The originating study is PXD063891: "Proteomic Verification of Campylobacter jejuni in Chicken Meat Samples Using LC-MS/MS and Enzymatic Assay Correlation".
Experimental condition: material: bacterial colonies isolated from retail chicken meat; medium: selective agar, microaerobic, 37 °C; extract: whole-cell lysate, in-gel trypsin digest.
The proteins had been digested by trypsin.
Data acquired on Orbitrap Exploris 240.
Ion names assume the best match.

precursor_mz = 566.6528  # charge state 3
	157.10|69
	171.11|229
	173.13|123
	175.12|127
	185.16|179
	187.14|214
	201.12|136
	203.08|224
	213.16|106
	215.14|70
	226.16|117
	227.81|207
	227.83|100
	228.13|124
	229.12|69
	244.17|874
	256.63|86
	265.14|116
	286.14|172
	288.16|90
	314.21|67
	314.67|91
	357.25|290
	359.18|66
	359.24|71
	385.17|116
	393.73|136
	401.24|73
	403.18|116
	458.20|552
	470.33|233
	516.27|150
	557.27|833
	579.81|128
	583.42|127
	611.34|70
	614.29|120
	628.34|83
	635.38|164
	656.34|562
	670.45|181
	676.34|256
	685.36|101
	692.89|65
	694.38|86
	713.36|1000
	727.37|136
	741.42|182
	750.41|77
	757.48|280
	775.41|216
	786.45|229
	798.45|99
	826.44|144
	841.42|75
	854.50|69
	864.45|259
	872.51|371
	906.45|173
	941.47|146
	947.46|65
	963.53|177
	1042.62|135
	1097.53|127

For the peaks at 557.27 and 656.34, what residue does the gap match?
Subtraction gives 99.07, which matches the residue mass of valine (V) (99.07).

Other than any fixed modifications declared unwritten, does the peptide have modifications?
The answer is no.

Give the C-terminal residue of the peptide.
Lysine [K].

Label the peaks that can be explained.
{"b7": 713.36, "y2": 244.17, "b5": 557.27, "b6": 656.34, "b4": 458.20, "y8": 872.51, "y3": 357.25, "y7": 757.48, "y4": 470.33, "internal GL": 171.11, "y6": 670.45, "internal GLD": 286.14, "b9": 941.47, "b8": 826.44, "internal SI": 201.12, "y10": 1042.62, "y5": 583.42, "b11-H2O": 1097.53, "internal SI-CO": 173.13, "y2-H2O": 226.16, "internal LDSS": 403.18, "a7": 685.36, "a8": 798.45, "internal SSI": 288.16, "a6": 628.34, "internal SSII": 401.24, "internal VG": 157.10, "y8-H2O": 854.50, "internal LD": 229.12, "internal SII": 314.21}

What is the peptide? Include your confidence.
GREDVVGLDSSIILPK
How sure: 99%
Looks chimeric with: GAVMVMADLAR (2+, m/z 567.29): y1 175.12, b3 228.13, b4 359.18, y3 359.24, y6 676.34, y7 775.41, y8 906.45